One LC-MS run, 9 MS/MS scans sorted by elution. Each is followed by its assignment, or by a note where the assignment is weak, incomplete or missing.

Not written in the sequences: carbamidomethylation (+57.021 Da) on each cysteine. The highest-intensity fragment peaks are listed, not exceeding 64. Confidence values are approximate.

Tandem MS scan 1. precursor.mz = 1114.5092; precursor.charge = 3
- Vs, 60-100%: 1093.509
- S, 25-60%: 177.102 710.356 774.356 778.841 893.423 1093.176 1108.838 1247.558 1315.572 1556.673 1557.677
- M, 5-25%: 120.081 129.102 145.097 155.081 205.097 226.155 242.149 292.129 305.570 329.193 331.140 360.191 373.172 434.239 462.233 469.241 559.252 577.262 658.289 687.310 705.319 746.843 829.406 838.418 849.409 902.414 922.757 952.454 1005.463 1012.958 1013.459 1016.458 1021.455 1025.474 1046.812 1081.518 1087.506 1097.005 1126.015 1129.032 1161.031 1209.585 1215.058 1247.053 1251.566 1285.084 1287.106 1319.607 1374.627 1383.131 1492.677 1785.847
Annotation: no ion series assigned
Best hit: no reliable match

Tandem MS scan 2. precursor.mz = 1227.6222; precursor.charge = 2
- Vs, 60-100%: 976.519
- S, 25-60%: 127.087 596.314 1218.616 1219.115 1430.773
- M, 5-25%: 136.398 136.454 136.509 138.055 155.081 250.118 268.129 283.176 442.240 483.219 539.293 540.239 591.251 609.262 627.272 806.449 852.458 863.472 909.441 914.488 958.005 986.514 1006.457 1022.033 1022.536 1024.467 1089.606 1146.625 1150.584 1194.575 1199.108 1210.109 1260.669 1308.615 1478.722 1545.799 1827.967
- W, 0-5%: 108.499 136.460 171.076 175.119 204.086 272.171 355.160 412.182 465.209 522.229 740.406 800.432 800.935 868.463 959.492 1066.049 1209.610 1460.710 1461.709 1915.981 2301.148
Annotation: y1 +R at 175.119; y2 +P at 272.171; y4 +P(ox)G at 442.240; y5 +P at 539.293; y6 +G at 596.314; y8 +PI at 806.449; y9 +G at 863.472; y10 +P(ox) at 976.519; y11 +L at 1089.606; y12 +G at 1146.625; y13 +N at 1260.669; y15 +GL at 1430.773; y16 +D at 1545.799; y19 +PGK at 1827.967; y19^2 at 914.488; y20^2 +S at 958.005; y21^2 +G at 986.514; y22^2 +A at 1022.033; y25^2 +P(ox)GS at 1150.584; y26^2 +P at 1199.108; b2 +GP at 155.081; b3 +P(ox) at 268.129; b5 +GS at 412.182; b6 +A at 483.219; b7 +G at 540.239; b8 +S at 627.272; b11 +PGK at 909.441; b12 +D at 1024.467; b14 +GL at 1194.575; b15 +N at 1308.615; b17 +GL at 1478.722; y10-NH3 at 959.492; b3-H2O at 250.118; b6-H2O at 465.209; b7-H2O at 522.229; b8-H2O at 609.262; b12-H2O at 1006.457; b17-H2O at 1460.710; a2 at 127.087; prec-H2O^2 at 1218.616; prec-NH3^2 at 1219.115; internal P(ox)G at 171.076; internal PGK at 283.176; internal PP(ox)GS at 355.160; y22^2 isotope at 1022.536; b17-H2O isotope at 1461.709
Best hit: GPP(ox)GSAGSPGKDGLNGLP(ox)GPIGPP(ox)GPR
Chance of being right: 75%

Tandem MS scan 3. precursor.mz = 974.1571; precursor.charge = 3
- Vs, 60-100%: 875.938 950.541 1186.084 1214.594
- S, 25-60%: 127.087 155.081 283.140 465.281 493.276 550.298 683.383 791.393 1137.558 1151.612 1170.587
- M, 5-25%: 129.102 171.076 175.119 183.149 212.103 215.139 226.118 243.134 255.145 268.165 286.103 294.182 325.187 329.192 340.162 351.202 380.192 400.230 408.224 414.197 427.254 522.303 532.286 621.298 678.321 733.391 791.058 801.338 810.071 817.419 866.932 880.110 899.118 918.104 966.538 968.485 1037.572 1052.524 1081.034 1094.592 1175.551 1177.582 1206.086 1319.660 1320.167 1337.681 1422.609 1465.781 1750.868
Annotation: y1 +R at 175.119; y3 +GP at 329.192; y4 +A at 400.230; y7 +P(ox)GI at 683.383; y10 +PGL at 950.541; y11 +S at 1037.572; y12 +G at 1094.592; y13 +G at 1151.612; y15 +GE at 1337.681; y16 +K at 1465.781; y16^2 at 733.391; y19 +P(ox)GD at 1750.868; y19^2 at 875.938; y21^2 +GQ at 968.485; y23^2 +PA at 1052.524; y24^2 +G at 1081.034; y25^2 +P(ox) at 1137.558; y26^2 +P at 1186.084; y27^2 +G at 1214.594; y29^2 +PI at 1319.660; y30^3 +G at 899.118; b2 +GP at 155.081; b3 +A at 226.118; b4 +G at 283.140; b5 +P at 380.192; b6 +I at 493.276; b7 +G at 550.298; b10 +PP(ox)G at 817.419; b14 at 1170.587; y2-NH3 at 255.145; y19-H2O^2 at 866.932; y26-NH3^2 at 1177.582; y27-NH3^2 at 1206.086; b7-H2O at 532.286; a2 at 127.087; a6 at 465.281; a7 at 522.303; internal P(ox)G at 171.076; internal GPI at 268.165; internal P(ox)GD at 286.103; internal GPIG at 325.187; internal P(ox)GDK at 414.197; y29^2 isotope at 1320.167
Best hit: GPAGPIGPP(ox)GPAGQP(ox)GDKGEGGSPGLP(ox)GIAGPR
Chance of being right: 75%

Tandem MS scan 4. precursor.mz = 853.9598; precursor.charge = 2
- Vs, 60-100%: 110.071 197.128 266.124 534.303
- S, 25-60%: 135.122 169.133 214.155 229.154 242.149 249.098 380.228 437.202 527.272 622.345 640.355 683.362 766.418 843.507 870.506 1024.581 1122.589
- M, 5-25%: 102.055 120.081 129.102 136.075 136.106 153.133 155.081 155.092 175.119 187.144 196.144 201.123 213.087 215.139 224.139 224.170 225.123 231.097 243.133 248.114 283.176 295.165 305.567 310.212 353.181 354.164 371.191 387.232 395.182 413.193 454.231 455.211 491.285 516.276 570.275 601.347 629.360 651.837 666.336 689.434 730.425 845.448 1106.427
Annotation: y1 +K(+6) at 153.133; y2 +A at 224.170; y3 +Y at 387.232; y4 +E at 516.276; y5 +L at 629.360; y6 +H at 766.418; y9 +DQL at 1122.589; b2 +QL at 242.149; b3 +E at 371.191; y1-H2O at 135.122; y1-NH3 at 136.106; b2-H2O at 224.139; b2-NH3 at 225.123; b3-H2O at 353.181; b3-NH3 at 354.164; b4-H2O at 454.231; b4-NH3 at 455.211; b11-H2O^2 at 651.837; a2 at 214.155; prec-NH3^2 at 845.448; immonium E at 102.055; immonium H at 110.071; immonium Y at 136.075
Best hit: QLETIDQLHLEYAK(+6)
Chance of being right: 99%

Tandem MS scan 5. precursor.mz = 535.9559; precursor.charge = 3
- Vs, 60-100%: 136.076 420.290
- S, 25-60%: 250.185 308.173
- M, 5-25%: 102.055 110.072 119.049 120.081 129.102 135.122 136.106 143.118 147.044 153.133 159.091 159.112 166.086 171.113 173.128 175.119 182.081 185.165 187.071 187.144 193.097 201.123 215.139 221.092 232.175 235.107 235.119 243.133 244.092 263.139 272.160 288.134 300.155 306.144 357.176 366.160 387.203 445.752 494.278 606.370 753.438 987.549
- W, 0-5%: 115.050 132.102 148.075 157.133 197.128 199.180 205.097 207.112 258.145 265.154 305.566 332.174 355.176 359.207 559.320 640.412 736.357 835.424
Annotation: y1 +K(+6) at 153.133; y5 at 606.370; y6 +F at 753.438; y7^2 +H at 445.752; y8 +P at 987.549; y8^2 at 494.278; b2 +YG at 221.092; y1-H2O at 135.122; y1-NH3 at 136.106; a2 at 193.097; internal GGE at 244.092; internal GEL at 300.155; internal PAW at 355.176; internal GGEL at 357.176; internal PHFPAW at 736.357; immonium E at 102.055; immonium H at 110.072; immonium F at 120.081; immonium Y at 136.076; immonium W at 159.091
Best hit: YGGELVPHFPAWVK(+6)
Chance of being right: 90%

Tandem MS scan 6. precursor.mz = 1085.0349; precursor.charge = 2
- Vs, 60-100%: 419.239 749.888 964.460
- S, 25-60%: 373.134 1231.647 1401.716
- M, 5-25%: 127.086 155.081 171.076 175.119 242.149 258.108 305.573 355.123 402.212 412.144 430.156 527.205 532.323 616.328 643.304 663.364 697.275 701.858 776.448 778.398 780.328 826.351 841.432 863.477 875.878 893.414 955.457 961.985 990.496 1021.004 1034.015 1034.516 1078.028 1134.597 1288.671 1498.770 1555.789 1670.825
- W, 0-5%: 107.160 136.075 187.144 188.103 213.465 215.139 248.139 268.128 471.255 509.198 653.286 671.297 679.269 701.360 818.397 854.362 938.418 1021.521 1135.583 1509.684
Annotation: y1 +R at 175.119; y3 +PF at 419.239; y4 +L at 532.323; y5 +M at 663.364; y6 +L at 776.448; y7 +S at 863.477; y10 +P(ox)GT at 1134.597; y11 +P at 1231.647; y11^2 at 616.328; y12 +G at 1288.671; y13 +P(ox) at 1401.716; y13^2 at 701.360; y14 +P at 1498.770; y14^2 at 749.888; y15 +G at 1555.789; y15^2 at 778.398; y16 +D at 1670.825; y19^2 +P(ox)GS at 964.460; y20^2 +L at 1021.004; b3 +AGL at 242.149; b8 at 671.297; b11 +PP(ox)G at 938.418; y3-NH3 at 402.212; y19-H2O^2 at 955.457; b8-H2O at 653.286; a8 at 643.304; internal GP-CO at 127.086; internal GP at 155.081; internal P(ox)G at 171.076; internal P(ox)GS at 258.108; internal GPP(ox) at 268.128; internal P(ox)GSD at 373.134; internal P(ox)GSDG at 430.156; internal P(ox)GSDGP at 527.205; y13^2 isotope at 701.858
Best hit: AGLP(ox)GSDGPP(ox)GPP(ox)GTSLMLPFR
Chance of being right: 70%

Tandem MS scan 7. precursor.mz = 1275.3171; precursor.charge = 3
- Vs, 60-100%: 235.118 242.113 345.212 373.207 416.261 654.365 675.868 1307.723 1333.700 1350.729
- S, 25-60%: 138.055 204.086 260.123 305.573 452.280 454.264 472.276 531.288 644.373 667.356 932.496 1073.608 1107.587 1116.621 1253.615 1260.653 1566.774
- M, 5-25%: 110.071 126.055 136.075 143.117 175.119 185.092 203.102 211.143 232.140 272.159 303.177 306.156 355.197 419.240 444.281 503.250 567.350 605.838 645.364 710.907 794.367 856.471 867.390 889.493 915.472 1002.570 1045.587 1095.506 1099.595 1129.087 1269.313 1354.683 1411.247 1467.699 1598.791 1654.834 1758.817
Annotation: y1 +R at 175.119; y2 +G at 232.140; y3 +A at 303.177; y4 +L at 416.261; y5 +D at 531.288; y6 +L at 644.373; b2 +TT at 203.102; b3 +G at 260.123; b4 +I at 373.207; b5 +V at 472.276; b15 at 1467.699; b16 +V at 1566.774; b2-H2O at 185.092; b3-H2O at 242.113; b4-H2O at 355.197; b5-H2O at 454.264; b6-H2O at 567.350; a4 at 345.212; a5 at 444.281; internal TGI at 272.159; internal PHA at 306.156; internal ALPH at 419.240; internal PIYE at 503.250; immonium H at 110.071; immonium Y at 136.075
Best hit: TTGIVLDSGDGVTHNVPIYEGYALPHAIMRLDLAGR selected as M+2
Chance of being right: 60%
Alternatives: TTGIVLDSGDGVTHN(deam)VPIYEGYALPHAIMRLDLAGR selected as M+1 (prob. 30%)

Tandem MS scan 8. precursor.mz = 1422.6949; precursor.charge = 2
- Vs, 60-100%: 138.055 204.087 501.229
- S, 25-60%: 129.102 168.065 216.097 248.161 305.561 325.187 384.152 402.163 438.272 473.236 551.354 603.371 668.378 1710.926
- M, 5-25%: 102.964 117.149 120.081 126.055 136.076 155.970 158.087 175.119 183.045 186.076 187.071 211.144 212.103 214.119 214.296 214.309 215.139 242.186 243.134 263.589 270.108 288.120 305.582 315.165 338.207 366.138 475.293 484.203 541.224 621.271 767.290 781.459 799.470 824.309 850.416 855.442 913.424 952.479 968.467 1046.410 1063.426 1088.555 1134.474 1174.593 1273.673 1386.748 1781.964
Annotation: y2 +KT at 248.161; y5 +ELL at 603.371; y11 at 1273.673; y12 +L at 1386.748; y15 +PNI at 1710.926; y16 +A at 1781.964; b2 +DA at 187.071; b3 +T at 288.120; b4 +N at 402.163; b5 +V at 501.229; b11 at 1063.426; b12 +A at 1134.474; b3-H2O at 270.108; b4-H2O at 384.152; b5-NH3 at 484.203; b6-NH3 at 541.224; b11-NH3 at 1046.410; a5 at 473.236; internal TNV at 315.165; internal PNI at 325.187; internal PNIL at 438.272; immonium F at 120.081
Best hit: DATNVGDEGGFAPNILENNEALELLKT
Chance of being right: 90%

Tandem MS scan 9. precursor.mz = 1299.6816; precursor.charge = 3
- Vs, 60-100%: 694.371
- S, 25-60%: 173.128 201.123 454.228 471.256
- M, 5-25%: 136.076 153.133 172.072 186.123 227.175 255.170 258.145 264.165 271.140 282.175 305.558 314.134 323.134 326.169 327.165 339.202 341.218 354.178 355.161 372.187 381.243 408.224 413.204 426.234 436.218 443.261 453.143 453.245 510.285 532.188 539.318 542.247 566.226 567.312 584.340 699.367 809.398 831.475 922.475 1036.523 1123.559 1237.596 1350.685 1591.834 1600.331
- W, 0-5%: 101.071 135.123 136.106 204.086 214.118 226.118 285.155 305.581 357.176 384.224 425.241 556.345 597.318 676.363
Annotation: y1 +K(+6) at 153.133; y2 +E at 282.175; y3 +V at 381.243; y4 +E at 510.285; y5 +S at 597.318; y6 +P at 694.371; y7 +D at 809.398; y8 +L at 922.475; y9 +N at 1036.523; y10 +S at 1123.559; y11 +N at 1237.596; y12 +L at 1350.685; y14 +QL at 1591.834; b2 +SL at 201.123; b3 +G at 258.145; b4 +N at 372.187; b5 +V at 471.256; b6 +I at 584.340; b7 +D at 699.367; y1-H2O at 135.123; y1-NH3 at 136.106; y2-H2O at 264.165; y6-H2O at 676.363; b4-H2O at 354.178; b4-NH3 at 355.161; b5-H2O at 453.245; b5-NH3 at 454.228; b6-NH3 at 567.312; a2 at 173.128; a5 at 443.261; a6 at 556.345; internal GN at 172.072; internal NV-CO at 186.123; internal NV at 214.118; internal LL at 227.175; internal GNV at 271.140; internal LGN at 285.155; internal PSE at 314.134; internal IDP at 326.169; internal LLN at 341.218; internal DQL at 357.176; internal LGNV at 384.224; internal LDPS at 413.204; internal VIDP at 425.241; internal PSEVE at 542.247; immonium Q at 101.071; immonium Y at 136.076
Best hit: SLGNVIDPLDVIHGVSLQGLYDQLLNSNLDPSEVEK(+6)
Chance of being right: 99%

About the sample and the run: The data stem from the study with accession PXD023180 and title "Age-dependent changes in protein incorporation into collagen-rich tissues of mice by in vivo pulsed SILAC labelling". Taxonomy: Mus musculus. Recorded for this sample: treatment: pulsed SILAC heavy lysine diet. The digesting enzyme was trypsin. Ion dissociation was performed by HCD.